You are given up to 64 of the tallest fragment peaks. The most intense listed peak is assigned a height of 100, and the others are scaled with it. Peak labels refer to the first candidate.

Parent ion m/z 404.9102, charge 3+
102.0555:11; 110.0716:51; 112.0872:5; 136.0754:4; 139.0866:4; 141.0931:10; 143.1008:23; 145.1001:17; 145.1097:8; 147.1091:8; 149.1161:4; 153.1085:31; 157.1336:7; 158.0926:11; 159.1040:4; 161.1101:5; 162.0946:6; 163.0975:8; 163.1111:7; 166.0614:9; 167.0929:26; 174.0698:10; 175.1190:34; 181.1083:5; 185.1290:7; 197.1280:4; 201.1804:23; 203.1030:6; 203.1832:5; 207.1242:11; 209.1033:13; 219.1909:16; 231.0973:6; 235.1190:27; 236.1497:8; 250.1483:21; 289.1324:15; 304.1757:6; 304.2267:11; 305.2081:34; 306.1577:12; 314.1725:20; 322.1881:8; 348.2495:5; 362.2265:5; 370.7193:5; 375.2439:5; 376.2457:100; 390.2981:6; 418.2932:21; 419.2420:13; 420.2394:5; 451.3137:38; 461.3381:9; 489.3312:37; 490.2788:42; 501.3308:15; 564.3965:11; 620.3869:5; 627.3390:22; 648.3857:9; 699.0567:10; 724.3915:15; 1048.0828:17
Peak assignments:
175.1190: y_1
306.1577: y_2
419.2420: y_3
490.2788: y_4
627.3390: y_5
314.1725: y_5^2+
724.3915: y_6
376.2457: b_1
489.3312: b_2
362.2265: b_4^2+
158.0926: y_1-NH3
289.1324: y_2-NH3
348.2495: a_1
461.3381: a_2
157.1336: int. AI-CO
181.1083: int. HA-CO
185.1290: int. AI
207.1242: int. PH-CO
209.1033: int. HA
235.1190: int. PH
322.1881: int. HAI
110.0716: imm H
112.0872: imm R-NH3
Candidate: (itraq8)-ALPHAIMR
Match confidence: 99%
Mods: an iTRAQ 8-plex tag on the N-terminus
Formula: C47[13C]7H93N16[15N]O12S
Calculated mass: 1211.7116 Da
Intensity explained: 50%
Cleavages seen: 7 of 7
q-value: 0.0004
Precursor neutral mass: 1211.709 Da
Peptide ends: one end was not made by the enzyme
Residues whose order the peaks leave open: none

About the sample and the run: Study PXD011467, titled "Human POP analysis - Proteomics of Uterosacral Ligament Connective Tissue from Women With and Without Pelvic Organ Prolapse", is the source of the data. This sample is of Homo sapiens origin. Recorded for this sample: material: uterosacral ligament connective tissue. Cleaved with trypsin. Acquisition instrument: Q Exactive.